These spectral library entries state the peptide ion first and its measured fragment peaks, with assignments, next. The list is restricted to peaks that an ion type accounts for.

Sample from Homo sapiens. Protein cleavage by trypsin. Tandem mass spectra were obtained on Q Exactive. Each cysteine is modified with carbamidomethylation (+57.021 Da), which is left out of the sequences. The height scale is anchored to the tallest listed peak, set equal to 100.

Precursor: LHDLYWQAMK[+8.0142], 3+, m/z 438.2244
101.071	8	Q immonium
104.053	12	M immonium
110.071	18	H immonium
136.076	69	Y immonium
137.117	24	y1-H2O
155.127	35	y1
159.092	100	W immonium
200.103	5	internal QA
201.124	4	internal DL-CO
223.156	5	a2
229.119	3	internal DL
251.151	28	b2
253.094	13	internal HD
268.157	2	y2-H2O
286.168	16	y2
315.145	5	internal WQ
331.142	3	internal QAM
348.167	10	b3-H2O
357.205	18	y3
366.178	46	b3
386.183	5	internal WQA
451.267	6	a4
467.251	5	y4-H2O
468.237	16	y4-NH3
479.263	13	b4
485.263	6	y4
529.241	6	internal HDLY
614.331	5	a5
642.326	8	b5
671.342	7	y5
Estimated confidence: very strong

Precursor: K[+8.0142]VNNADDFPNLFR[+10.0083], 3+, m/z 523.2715
120.081	100	F immonium
167.104	4	b3-NH3^2
184.108	2	internal PN-CO
185.127	21	y1
200.140	2	internal NL-CO
212.103	18	internal PN
228.135	2	internal NL
229.093	5	internal NN
231.062	2	internal DD
300.129	3	internal NNA
320.179	6	y5-NH3^2
325.187	8	internal PNL
328.691	16	y5^2
332.194	9	y2
350.228	3	b3
415.157	2	internal NNAD
416.144	2	internal NADD
445.280	15	y3
447.243	8	b4-NH3
464.270	4	b4
518.281	3	b5-NH3
535.307	4	b5
542.297	8	y4-NH3
559.323	35	y4
633.311	2	b6-NH3
639.354	5	y5-NH3
650.338	5	b6
656.376	64	y5
747.350	2	b7-H2O
748.336	3	b7-NH3
765.362	24	b7
803.447	5	y6
912.432	3	b8
Estimated confidence: very strong

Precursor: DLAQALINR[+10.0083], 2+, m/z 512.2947
84.045	10	Q-NH3 immonium
86.096	67	L/I immonium
88.040	7	a1
101.071	13	Q immonium
172.108	2	internal AQ-CO
185.128	20	y1
200.103	15	internal AQ
201.124	100	a2
229.119	50	b2
271.140	6	internal AQA
272.159	4	a3
282.144	5	b3-H2O
299.170	9	y2
300.156	6	b3
313.188	3	internal LAQ
412.256	12	y3
525.338	17	y4
596.376	35	y5
707.406	6	b7-H2O
724.437	10	y6
795.472	12	y7
Estimated confidence: very strong